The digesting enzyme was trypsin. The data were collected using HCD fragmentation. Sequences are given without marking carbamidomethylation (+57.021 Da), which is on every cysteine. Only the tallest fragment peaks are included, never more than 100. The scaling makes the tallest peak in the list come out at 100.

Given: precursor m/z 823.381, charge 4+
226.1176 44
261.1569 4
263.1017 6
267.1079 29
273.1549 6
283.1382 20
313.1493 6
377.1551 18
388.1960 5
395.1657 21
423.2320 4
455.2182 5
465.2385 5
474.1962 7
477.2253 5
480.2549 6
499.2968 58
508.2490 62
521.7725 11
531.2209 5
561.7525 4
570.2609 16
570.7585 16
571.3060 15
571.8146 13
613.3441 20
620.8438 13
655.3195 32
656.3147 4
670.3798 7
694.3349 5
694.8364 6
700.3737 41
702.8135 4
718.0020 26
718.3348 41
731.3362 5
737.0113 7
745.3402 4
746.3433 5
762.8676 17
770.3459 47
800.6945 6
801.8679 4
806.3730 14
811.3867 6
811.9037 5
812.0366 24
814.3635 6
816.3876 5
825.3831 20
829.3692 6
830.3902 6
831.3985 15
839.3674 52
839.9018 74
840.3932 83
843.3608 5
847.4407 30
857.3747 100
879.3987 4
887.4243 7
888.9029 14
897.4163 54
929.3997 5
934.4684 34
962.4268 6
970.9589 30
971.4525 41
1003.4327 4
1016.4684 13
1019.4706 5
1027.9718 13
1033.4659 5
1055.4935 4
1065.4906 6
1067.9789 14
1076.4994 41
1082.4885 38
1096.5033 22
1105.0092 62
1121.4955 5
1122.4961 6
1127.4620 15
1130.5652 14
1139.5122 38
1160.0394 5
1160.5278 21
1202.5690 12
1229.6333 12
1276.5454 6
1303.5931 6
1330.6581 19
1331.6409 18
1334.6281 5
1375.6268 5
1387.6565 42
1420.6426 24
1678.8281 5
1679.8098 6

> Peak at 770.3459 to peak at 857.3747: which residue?
The interval measures 87.0288 and matches serine (S), residue mass 87.0320.

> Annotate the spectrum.
499.2968 (y4) | 613.3441 (y5) | 700.3737 (y6) | 847.4407 (y7) | 934.4684 (y8) | 1330.6581 (y12) | 1387.6565 (y13) | 694.3349 (y13 2+) | 762.8676 (y14 2+) | 811.3867 (y15 2+) | 839.9018 (y16 2+) | 897.4163 (y17 2+) | 970.9589 (y18 2+) | 1027.9718 (y19 2+) | 1076.4994 (y20 2+) | 718.0020 (y20 3+) | 1105.0092 (y21 2+) | 737.0113 (y21 3+) | 812.0366 (y23 3+) | 879.3987 (y25 3+) | 267.1079 (b2) | 395.1657 (b3) | 508.2490 (b4) | 655.3195 (b5) | 770.3459 (b6) | 857.3747 (b7) | 1082.4885 (b9) | 1139.5122 (b10) | 570.2609 (b10 2+) | 831.3985 (y16-NH3 2+) | 888.9029 (y17-NH3 2+) | 962.4268 (y18-NH3 2+) | 1019.4706 (y19-NH3 2+) | 1067.9789 (y20-NH3 2+) | 1096.5033 (y21-NH3 2+) | 1160.0394 (y22-H2O 2+) | 1160.5278 (y22-NH3 2+) | 377.1551 (b3-H2O) | 839.3674 (b7-H2O) | 1121.4955 (b10-H2O) | 1122.4961 (b10-NH3) | 561.7525 (b10-NH3 2+) | 480.2549 (a4) | 226.1176 (internal-PQ) | 261.1569 (internal-IF) | 263.1017 (internal-FD) | 283.1382 (internal-PQG) | 313.1493 (internal-SPQ) | 474.1962 (internal-PNFN[Deamidated]) | 531.2209 (internal-PNFN[Deamidated]G) | 570.7585 (b10 2+ isotope) | 694.8364 (y13 2+ isotope) | 718.3348 (y20 3+ isotope) | 971.4525 (y18 2+ isotope)

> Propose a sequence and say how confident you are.
HEQIFDSPQGPNFN[Deamidated]GPHGPGNQSFSNPLNR (0.98)